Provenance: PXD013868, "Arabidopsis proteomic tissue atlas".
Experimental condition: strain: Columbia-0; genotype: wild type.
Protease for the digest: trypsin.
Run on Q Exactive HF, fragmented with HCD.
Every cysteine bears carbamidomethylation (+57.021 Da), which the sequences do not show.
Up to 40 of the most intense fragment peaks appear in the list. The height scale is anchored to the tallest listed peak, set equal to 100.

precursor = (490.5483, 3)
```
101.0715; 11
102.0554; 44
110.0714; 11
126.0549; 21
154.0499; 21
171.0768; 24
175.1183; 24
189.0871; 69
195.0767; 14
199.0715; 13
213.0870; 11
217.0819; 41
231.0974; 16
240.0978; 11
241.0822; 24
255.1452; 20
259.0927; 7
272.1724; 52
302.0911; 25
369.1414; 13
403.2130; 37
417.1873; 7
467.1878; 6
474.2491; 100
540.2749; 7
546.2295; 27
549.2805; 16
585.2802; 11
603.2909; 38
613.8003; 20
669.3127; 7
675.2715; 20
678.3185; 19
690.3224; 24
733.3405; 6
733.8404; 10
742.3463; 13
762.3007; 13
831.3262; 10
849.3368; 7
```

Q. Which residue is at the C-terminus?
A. That is arginine (R).

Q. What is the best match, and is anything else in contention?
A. EPHAEESSEAMPR
Assignment confidence: 99%

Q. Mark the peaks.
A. 102.0554 = a1, 110.0714 = Imm-H, 175.1183 = y1, 189.0871 = internal ES-CO, 199.0715 = internal ES-H2O, 217.0819 = internal ES, 231.0974 = internal EE-CO, 241.0822 = internal EE-H2O, 255.1452 = y2-NH3, 259.0927 = internal EE, 272.1724 = y2, 403.2130 = y3, 417.1873 = b4-H2O, 467.1878 = internal HAEE, 474.2491 = y4, 546.2295 = b5-H2O, 585.2802 = y5-H2O, 603.2909 = y5, 675.2715 = b6-H2O, 690.3224 = y6, 762.3007 = b7-H2O, 849.3368 = b8-H2O

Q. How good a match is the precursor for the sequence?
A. -1.5 ppm, based on a calculated m/z of 490.5490.

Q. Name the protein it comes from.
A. Uncharacterized protein At5g13310 (T31B5_130, Q9LYU5), residues 178 to 190.

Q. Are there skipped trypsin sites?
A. No, none.